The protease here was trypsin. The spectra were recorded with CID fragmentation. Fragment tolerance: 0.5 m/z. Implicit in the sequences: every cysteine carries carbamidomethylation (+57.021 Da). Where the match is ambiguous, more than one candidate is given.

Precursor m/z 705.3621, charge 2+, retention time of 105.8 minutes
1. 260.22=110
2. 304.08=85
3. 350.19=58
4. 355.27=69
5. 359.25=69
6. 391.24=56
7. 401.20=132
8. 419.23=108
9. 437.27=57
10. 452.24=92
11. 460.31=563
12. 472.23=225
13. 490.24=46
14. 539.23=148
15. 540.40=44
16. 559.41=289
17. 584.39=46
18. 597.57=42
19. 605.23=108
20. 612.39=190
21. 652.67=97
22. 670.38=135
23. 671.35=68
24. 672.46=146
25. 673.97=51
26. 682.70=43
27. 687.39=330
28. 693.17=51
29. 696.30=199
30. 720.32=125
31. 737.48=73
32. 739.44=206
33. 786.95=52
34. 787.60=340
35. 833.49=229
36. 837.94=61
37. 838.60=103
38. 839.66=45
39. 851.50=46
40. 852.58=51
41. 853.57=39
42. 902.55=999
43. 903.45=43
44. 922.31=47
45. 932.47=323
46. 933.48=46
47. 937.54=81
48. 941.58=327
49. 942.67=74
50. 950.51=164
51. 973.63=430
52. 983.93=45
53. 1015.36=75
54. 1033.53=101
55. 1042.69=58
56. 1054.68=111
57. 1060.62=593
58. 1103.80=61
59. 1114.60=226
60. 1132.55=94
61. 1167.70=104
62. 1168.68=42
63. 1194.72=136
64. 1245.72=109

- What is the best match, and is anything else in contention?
  EGYSADDLVTVLK, probability 0.99

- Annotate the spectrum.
  260.22 is y2+ | 350.19 is b3+ | 359.25 is y3+ | 419.23 is b4-H2O+ | 437.27 is b4+ | 460.31 is y4+ | 490.24 is b5-H2O+ | 559.41 is y5+ | 605.23 is b6-H2O+ | 612.39 is y11++ | 672.46 is y6+ | 696.30 is p-H2O++ | 720.32 is b7-H2O+ | 787.60 is y7+ | 851.50 is b8+ | 902.55 is y8+ | 903.45 is y8+ iso1 | 932.47 is b9-H2O+ | 933.48 is b9-H2O+ iso1 | 950.51 is b9+ | 973.63 is y9+ | 1033.53 is b10-H2O+ | 1042.69 is y10-H2O+ | 1060.62 is y10+ | 1132.55 is b11-H2O+ | 1245.72 is b12-H2O+

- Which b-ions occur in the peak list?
  b3, b4, b8 and b9.

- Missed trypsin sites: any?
  Count: 0.

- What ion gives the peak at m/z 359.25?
  m/z 359.25 is identified as y3+, representing the last 3 residues (VLK), charge 1+.